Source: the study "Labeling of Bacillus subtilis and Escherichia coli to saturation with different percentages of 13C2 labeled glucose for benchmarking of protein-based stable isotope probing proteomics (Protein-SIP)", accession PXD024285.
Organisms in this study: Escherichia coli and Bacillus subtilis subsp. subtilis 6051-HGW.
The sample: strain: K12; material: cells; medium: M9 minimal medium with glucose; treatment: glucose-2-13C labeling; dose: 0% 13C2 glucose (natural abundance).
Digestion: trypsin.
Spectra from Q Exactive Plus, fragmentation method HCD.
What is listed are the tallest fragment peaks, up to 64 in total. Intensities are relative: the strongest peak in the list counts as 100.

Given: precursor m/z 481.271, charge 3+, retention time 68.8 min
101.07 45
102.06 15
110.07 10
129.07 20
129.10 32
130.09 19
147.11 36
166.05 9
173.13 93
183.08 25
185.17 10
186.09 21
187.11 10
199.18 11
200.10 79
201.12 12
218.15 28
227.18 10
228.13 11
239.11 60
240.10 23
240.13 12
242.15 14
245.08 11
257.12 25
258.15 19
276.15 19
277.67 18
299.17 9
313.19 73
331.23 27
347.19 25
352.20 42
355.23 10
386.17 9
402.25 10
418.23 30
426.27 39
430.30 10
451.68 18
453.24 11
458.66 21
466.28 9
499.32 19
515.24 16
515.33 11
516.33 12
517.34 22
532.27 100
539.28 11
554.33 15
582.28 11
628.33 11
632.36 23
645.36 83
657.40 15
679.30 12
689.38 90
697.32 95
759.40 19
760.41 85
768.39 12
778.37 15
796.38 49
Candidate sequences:
- AQIIQQAGN[+0.9840]SVLAK [high]
PTMs: deamidation on N9; Calculated mass: 1440.7936 Da; Share of listed intensity explained: 36%; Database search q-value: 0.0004; Measured neutral mass: 1440.791 Da
Assignments: y1 at 147.11, y2 at 218.15, y3 at 331.23, y4 at 430.30, y5 at 517.34, y6 at 632.36, y7 at 689.38, b2 at 200.10, b3 at 313.19, b4 at 426.27, b5 at 554.33, y1-H2O at 129.10, y1-NH3 at 130.09, y2-NH3 at 201.12, y5-H2O at 499.32, b2-NH3 at 183.08, internal-QAG at 257.12, internal-QII at 355.23, imm. Q at 101.07